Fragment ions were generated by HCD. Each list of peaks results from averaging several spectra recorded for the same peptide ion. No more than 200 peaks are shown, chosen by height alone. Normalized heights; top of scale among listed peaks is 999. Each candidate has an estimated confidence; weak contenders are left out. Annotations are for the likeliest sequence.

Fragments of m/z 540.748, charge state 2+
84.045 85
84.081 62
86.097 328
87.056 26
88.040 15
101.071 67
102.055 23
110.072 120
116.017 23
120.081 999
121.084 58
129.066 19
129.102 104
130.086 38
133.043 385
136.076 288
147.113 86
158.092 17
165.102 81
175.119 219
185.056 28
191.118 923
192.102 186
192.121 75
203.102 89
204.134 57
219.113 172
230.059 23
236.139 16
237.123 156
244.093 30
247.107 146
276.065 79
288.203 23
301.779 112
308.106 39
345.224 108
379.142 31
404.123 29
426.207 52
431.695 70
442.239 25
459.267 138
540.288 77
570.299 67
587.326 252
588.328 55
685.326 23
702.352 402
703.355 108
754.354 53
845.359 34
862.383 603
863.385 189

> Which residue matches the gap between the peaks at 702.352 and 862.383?
Taking the difference yields 160.031, in agreement with cysteine (C) with carbamidomethylation, residue mass 160.031.

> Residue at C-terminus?
Arginine, R.

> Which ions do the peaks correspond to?
m/z 175.12: y1
m/z 288.20: y2
m/z 345.22: y3
m/z 459.27: y4
m/z 587.33: y5
m/z 702.35: y6
m/z 862.38: y7
m/z 431.70: y7++
m/z 219.11: b2
m/z 379.14: b3
m/z 158.09: y1-NH3
m/z 442.24: y4-NH3
m/z 570.30: y5-NH3
m/z 685.33: y6-NH3
m/z 845.36: y7-NH3
m/z 191.12: a2
m/z 244.09: DQ internal
m/z 276.07: C[Carbamidomethyl]D internal
m/z 308.11: FC[Carbamidomethyl] internal
m/z 404.12: C[Carbamidomethyl]DQ internal
m/z 84.05: Q-NH3 immonium
m/z 86.10: L/I immonium
m/z 87.06: N immonium
m/z 88.04: D immonium
m/z 101.07: Q immonium
m/z 120.08: F immonium
m/z 133.04: C(cam) immonium
m/z 121.08: F immonium isotope
m/z 192.12: a2 isotope
m/z 588.33: y5 isotope
m/z 703.36: y6 isotope
m/z 863.39: y7 isotope

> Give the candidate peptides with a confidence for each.
AFC[Carbamidomethyl]DQNGIR
Probability correct: 99%

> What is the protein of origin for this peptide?
L-2-hydroxyglutarate dehydrogenase (lhgD, P37339), residues 75 to 83.

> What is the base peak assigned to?
m/z 120.081 represents F immonium, namely the immonium ion of phenylalanine.

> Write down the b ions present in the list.
b2 and b3.